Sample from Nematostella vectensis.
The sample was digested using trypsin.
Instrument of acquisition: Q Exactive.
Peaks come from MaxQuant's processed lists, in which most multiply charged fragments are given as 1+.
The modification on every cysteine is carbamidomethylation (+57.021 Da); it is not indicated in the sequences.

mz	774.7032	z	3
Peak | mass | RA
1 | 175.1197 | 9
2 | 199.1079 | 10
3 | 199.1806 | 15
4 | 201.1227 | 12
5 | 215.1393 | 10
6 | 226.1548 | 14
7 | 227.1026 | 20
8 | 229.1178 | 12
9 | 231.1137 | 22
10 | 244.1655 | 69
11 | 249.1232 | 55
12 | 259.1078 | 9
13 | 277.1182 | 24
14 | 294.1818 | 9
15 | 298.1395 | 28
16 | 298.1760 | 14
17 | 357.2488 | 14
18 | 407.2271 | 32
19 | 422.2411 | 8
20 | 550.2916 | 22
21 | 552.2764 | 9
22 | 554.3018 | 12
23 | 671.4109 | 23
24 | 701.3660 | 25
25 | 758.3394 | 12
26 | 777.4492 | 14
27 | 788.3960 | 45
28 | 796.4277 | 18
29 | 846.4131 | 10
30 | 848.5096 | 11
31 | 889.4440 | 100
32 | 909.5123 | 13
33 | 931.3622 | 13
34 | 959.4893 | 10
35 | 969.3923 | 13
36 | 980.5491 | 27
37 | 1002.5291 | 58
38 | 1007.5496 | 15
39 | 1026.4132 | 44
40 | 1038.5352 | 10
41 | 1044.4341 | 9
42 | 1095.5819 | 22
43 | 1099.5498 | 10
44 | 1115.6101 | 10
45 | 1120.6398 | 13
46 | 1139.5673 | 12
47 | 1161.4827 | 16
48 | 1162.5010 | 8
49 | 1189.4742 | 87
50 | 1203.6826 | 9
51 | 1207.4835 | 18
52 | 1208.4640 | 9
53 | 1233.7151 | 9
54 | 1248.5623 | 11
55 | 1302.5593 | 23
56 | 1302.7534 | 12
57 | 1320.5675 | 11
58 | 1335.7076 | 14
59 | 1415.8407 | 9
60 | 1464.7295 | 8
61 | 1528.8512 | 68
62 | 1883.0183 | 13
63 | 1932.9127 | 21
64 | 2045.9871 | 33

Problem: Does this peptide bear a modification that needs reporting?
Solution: None to report.

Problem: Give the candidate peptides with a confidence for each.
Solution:
- EFLDDTHEGYIITSFFYPK	very strong

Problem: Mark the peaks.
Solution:
y2 244.1655
y3 407.2271
y4 554.3018
y5 701.3660
y6 788.3960
y7 889.4440
y8 1002.5291
y9 1115.6101
y11 1335.7076
y12 1464.7295
y16 1932.9127
y17 2045.9871
b2 277.1182
b9 1044.4341
b10 1207.4835
b11 1320.5675
y2-H2O 226.1548
b2-H2O 259.1078
b8-H2O 969.3923
b9-H2O 1026.4132
b10-H2O 1189.4742
b11-H2O 1302.5593
a2 249.1232
int. LD-CO 201.1227
int. IT 215.1393
int. LD 229.1178

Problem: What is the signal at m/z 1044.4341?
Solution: The ion observed at m/z 1044.4341 is b9. It represents the first 9 residues (EFLDDTHEG), charge 1+.

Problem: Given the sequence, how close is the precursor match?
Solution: Calculation gives m/z 774.7037, hence an error of -0.6 ppm.

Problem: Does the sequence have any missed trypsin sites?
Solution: The peptide contains none.